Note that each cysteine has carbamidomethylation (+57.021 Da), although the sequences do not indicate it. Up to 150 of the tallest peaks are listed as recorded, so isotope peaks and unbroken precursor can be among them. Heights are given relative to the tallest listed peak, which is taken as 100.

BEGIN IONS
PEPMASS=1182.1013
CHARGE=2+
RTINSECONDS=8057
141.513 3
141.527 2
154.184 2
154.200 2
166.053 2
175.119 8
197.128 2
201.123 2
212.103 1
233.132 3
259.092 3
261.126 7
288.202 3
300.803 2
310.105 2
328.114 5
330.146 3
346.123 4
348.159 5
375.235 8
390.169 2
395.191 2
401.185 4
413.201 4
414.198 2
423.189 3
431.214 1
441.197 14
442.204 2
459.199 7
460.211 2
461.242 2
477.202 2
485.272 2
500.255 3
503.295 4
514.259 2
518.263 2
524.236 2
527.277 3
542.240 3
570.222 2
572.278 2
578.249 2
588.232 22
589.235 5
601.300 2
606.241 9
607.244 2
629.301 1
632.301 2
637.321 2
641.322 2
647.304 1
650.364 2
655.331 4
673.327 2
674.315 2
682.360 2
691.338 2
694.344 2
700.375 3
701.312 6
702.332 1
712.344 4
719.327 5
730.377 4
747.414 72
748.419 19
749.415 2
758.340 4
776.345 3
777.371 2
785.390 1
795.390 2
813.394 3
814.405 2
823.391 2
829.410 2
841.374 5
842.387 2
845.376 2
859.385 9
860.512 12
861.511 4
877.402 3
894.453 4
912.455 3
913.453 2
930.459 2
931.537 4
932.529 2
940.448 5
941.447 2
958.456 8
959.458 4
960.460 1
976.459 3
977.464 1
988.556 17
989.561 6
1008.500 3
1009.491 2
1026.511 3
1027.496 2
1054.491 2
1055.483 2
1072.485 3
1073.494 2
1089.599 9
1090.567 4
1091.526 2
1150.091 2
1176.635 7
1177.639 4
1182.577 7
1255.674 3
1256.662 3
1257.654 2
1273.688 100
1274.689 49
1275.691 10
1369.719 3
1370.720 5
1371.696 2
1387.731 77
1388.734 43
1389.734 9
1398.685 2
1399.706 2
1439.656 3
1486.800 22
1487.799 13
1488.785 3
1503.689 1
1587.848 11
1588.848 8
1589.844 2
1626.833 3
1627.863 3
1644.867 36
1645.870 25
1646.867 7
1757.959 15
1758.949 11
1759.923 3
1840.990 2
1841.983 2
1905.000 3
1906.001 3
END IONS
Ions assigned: 175.119: y_1+ +R, 288.202: y_2+ +L, 375.235: y_3+ +S, 503.295: y_4+ +Q, 650.364: y_5+ +F, 747.414: y_6+ +P, 931.537: y_8+ +AL, 988.556: y_9+ +G, 1089.599: y_10+ +T, 1176.635: y_11+ +S, 1273.688: y_12+ +P, 1387.731: y_13+ +N, 1486.800: y_14+ +V, 1587.848: y_15+ +T, 1644.867: y_16+ +G, 1757.959: y_17+ +L, 1905.000: y_18+ +M(+15.99), 259.092: b_2+ +EE, 346.123: b_3+ +S, 606.241: b_5+ +LM(+15.99), 719.327: b_6+ +L, 776.345: b_7+ +G, 877.402: b_8+ +T, 976.459: b_9+ +V, 1503.689: b_15+, 1255.674: y_12-H2O+, 1256.662: y_12-NH3+, 1369.719: y_13-H2O+, 1840.990: y_18-CH4SO+, 328.114: b_3-H2O+, 441.197: b_4-H2O+, 588.232: b_5-H2O+, 655.331: b_6-CH4SO+, 701.312: b_6-H2O+, 758.340: b_7-H2O+, 813.394: b_8-CH4SO+, 859.385: b_8-H2O+, 958.456: b_9-H2O+, 1026.511: b_10-CH4SO+, 578.249: a_5+, 1150.091: p-CH4SO++, 201.123: internal SL, 212.103: internal NP, 233.132: internal LM(+15.99)-CO, 261.126: internal LM(+15.99), 330.146: internal SLM(+15.99)-H2O, 348.159: internal SLM(+15.99), 414.198: internal PSTGA, 461.242: internal SLM(+15.99)L, 477.202: internal ESLM(+15.99), 442.204: b_4-H2O+ isotope, 589.235: b_5-H2O+ isotope, 607.244: b_5+ isotope, 748.419: y_6+ isotope, 749.415: y_6+ 2nd isotope, 959.458: b_9-H2O+ isotope, 960.460: b_9-H2O+ 2nd isotope, 977.464: b_9+ isotope, 989.561: y_9+ isotope, 1177.639: y_11+ isotope, 1257.654: y_12-NH3+ isotope, 1274.689: y_12+ isotope, 1275.691: y_12+ 2nd isotope, 1388.734: y_13+ isotope, 1389.734: y_13+ 2nd isotope, 1487.799: y_14+ isotope, 1588.848: y_15+ isotope, 1589.844: y_15+ 2nd isotope, 1645.870: y_16+ isotope, 1646.867: y_16+ 2nd isotope, 1758.949: y_17+ isotope, 1841.983: y_18-CH4SO+ isotope, 1906.001: y_18+ isotope
Candidate sequences:
  EESLM(+15.99)LGTVNPSTGALPFQSLR - 0.99
Molecular formula: C102H167N27O35S
Calculated monoisotopic mass: 2362.1839 Da
Intensity explained: 79%
Bond coverage: 20 of 21
Source protein: Guanidino acid hydrolase, mitochondrial (Agmat, Q0D2L3)
Position in protein: 100-121
Neutral mass: 2362.188 Da
Residues whose order the peaks leave open: none

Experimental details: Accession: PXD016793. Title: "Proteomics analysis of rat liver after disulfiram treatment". The sample was prepared from Rattus norvegicus. The sample: strain: Sprague-Dawley; material: liver; treatment: disulfiram; dose: 100 mg/kg body weight; medium: standard diet; time: 12 weeks. Digestion of the proteins employed trypsin. Run on Q Exactive, fragmented with HCD.